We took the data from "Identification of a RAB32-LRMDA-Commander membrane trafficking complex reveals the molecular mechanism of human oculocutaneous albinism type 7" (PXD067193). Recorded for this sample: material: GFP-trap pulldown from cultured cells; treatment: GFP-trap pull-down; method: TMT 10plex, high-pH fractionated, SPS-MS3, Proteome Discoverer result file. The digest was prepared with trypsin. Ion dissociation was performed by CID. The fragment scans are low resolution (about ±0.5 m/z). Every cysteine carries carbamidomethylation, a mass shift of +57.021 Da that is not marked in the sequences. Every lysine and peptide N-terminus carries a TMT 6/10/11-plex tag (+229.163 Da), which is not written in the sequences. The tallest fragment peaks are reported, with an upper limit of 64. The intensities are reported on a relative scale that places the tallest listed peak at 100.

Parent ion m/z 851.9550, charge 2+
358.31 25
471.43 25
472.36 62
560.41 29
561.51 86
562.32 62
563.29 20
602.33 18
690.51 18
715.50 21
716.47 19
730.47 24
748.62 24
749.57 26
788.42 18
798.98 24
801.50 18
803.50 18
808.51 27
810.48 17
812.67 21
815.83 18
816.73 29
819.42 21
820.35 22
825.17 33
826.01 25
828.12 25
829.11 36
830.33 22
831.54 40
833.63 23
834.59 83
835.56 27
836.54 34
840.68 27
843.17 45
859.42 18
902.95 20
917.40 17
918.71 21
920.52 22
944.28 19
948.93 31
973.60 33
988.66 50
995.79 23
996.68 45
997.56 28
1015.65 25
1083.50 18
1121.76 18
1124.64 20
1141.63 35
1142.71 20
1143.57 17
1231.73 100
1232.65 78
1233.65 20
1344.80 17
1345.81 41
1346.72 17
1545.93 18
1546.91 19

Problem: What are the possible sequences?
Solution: {"QLMQEEQDLLAR": "99%"}

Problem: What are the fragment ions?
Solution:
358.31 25 b1
471.43 25 b2
472.36 62 y4
560.41 29 ?
561.51 86 ?
562.32 62 ?
563.29 20 ?
602.33 18 b3
690.51 18 ?
715.50 21 y6
716.47 19 ?
730.47 24 b4
748.62 24 ?
749.57 26 ?
788.42 18 ?
798.98 24 ?
801.50 18 ?
803.50 18 ?
808.51 27 ?
810.48 17 ?
812.67 21 ?
815.83 18 ?
816.73 29 ?
819.42 21 ?
820.35 22 ?
825.17 33 ?
826.01 25 ?
828.12 25 ?
829.11 36 ?
830.33 22 ?
831.54 40 a5
833.63 23 ?
834.59 83 ?
835.56 27 ?
836.54 34 ?
840.68 27 ?
843.17 45 p-H2O²⁺
859.42 18 b5
902.95 20 ?
917.40 17 ?
918.71 21 ?
920.52 22 ?
944.28 19 ?
948.93 31 ?
973.60 33 y8
988.66 50 b6
995.79 23 ?
996.68 45 ?
997.56 28 ?
1015.65 25 ?
1083.50 18 ?
1121.76 18 ?
1124.64 20 ?
1141.63 35 ?
1142.71 20 ?
1143.57 17 ?
1231.73 100 b8
1232.65 78 y10
1233.65 20 y10 isotope
1344.80 17 b9
1345.81 41 y11
1346.72 17 y11 isotope
1545.93 18 ?
1546.91 19 ?